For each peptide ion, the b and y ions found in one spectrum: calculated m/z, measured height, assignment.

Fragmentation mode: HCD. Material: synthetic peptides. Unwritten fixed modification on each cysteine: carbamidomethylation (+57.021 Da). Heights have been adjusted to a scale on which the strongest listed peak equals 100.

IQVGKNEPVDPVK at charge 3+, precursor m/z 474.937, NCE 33
147.113=34 y1
242.150=37 b2
246.181=7 y2
327.695=7 y6++
341.218=2 b3
343.234=100 y3
385.214=1 b7++
398.240=1 b4
433.740=1 b8++
458.261=14 y4
513.285=6 y9++
541.796=16 y10++
557.329=6 y5
591.330=19 y11++
654.382=55 y6
769.420=3 b7
783.425=8 y7
897.468=26 y8
1025.563=1 y9
1080.568=1 b10
1082.584=8 y10

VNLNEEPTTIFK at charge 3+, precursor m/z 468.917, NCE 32
147.113=40 y1
214.119=100 b2
294.181=58 y2
327.203=43 b3
353.710=11 y6++
407.265=9 y3
418.232=17 y7++
441.246=17 b4
508.313=7 y4
570.288=58 b5
609.361=5 y5
706.413=33 y6
835.456=4 y7

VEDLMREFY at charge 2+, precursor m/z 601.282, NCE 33
182.081=15 y1
229.118=27 b2
329.150=5 y2
344.145=20 b3
437.210=1 b7++
457.229=1 b4
614.293=12 y4
744.371=4 b6
745.334=28 y5
858.418=28 y6
873.413=10 b7
973.445=100 y7
1020.482=7 b8
1102.487=35 y8

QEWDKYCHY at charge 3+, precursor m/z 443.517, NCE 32
182.081=100 y1
319.140=97 y2
385.668=27 y5++
443.182=42 y6++
479.171=68 y3
536.221=23 y7++
642.234=74 y4
770.329=23 y5
885.356=32 y6

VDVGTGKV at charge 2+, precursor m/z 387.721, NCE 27
118.086=8 y1
202.629=1 y4++
215.103=99 b2
231.140=1 y5++
246.181=12 y2
280.674=9 y6++
303.203=19 y3
314.171=6 b3
329.182=1 b7++
338.187=1 y7++
371.193=1 b4
404.250=18 y4
461.272=100 y5
472.240=1 b5
529.262=1 b6
560.340=96 y6
657.357=9 b7
675.367=74 y7

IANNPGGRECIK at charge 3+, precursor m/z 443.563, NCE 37
147.113=22 y1
185.128=17 b2
260.197=6 y2
299.171=2 b3
381.700=1 y6++
410.211=6 y7++
420.228=5 y3
458.737=99 y8++
515.759=14 y9++
549.270=3 y4
572.780=6 y10++
608.299=11 y11++
705.371=1 y5
762.393=11 y6
819.414=31 y7
916.467=100 y8
1030.510=9 y9
1069.484=1 b10

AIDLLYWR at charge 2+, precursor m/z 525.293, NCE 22
175.119=4 y1
185.128=40 b2
300.155=34 b3
319.176=1 y4++
361.198=11 y2
375.719=1 y5++
413.239=26 b4
433.232=2 y6++
489.774=3 y7++
524.262=51 y3
526.324=12 b5
637.346=39 y4
689.387=3 b6
750.430=18 y5
865.457=100 y6
875.466=1 b7
978.541=1 y7

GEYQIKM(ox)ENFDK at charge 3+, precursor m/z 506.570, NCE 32
147.113=42 y1
187.071=73 b2
262.140=38 y2
350.135=7 b3
360.190=1 b6++
400.168=1 y6++
409.208=22 y3
464.216=50 y7++
478.193=4 b4
520.758=57 y8++
523.251=26 y4
584.787=18 y9++
652.294=24 y5
666.319=100 y10++
730.840=2 y11++
799.329=36 y6
866.408=2 b7
927.424=31 y7
1040.508=27 y8

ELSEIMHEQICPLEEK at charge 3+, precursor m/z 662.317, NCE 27
147.113=4 y1
243.134=9 b2
276.155=8 y2
308.171=3 y5++
330.166=5 b3
388.186=8 y6++
405.198=3 y3
444.728=1 y7++
459.209=1 b4
518.282=2 y4
615.335=45 y5
641.808=22 y10++
707.329=49 y11++
763.871=47 y12++
775.365=30 y6
828.392=22 y13++
871.908=100 y14++
888.450=10 y7
928.450=4 y15++
969.435=3 b8
1016.508=4 y8
1097.493=2 b9
1145.551=7 y9
1210.577=1 b10
1282.610=3 y10
1467.661=2 b12

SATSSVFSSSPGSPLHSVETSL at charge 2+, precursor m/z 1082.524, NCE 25
132.102=1 y1
159.076=2 b2
219.134=5 y2
260.124=4 b3
320.182=6 y3
347.156=4 b4
434.188=8 b5
449.224=6 y4
533.257=14 b6
548.293=1 y5
680.325=10 b7
767.357=8 b8
772.384=9 y7
816.399=1 y16++
854.389=3 b9
858.415=2 b18++
865.933=1 y17++
909.449=2 y18++
922.937=5 b19++
941.421=7 b10
952.965=2 y19++
973.461=6 b20++
982.520=26 y9
1003.489=3 y20++
1016.977=3 b21++
1069.552=6 y10
1095.495=1 b12
1126.574=8 y11
1182.527=6 b13
1223.627=100 y12
1310.659=31 y13
1397.691=25 y14
1484.723=42 y15
1529.723=2 b16
1616.755=1 b17
1631.791=50 y16
1715.823=7 b18
1730.859=7 y17
1817.892=4 y18
1844.866=4 b19
1904.924=1 y19

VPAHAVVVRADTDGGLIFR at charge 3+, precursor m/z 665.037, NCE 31
175.119=9 y1
197.128=14 b2
268.166=6 b3
405.224=4 b4
476.262=4 b5
575.330=6 b6
660.357=8 y12++
662.398=28 y6
666.357=6 b13++
709.891=16 y13++
759.425=56 y14++
779.920=2 b16++
794.944=100 y15++
836.462=3 b17++
863.473=40 y16++
878.473=13 y8
898.992=60 y17++
947.518=19 y18++
1064.537=3 y10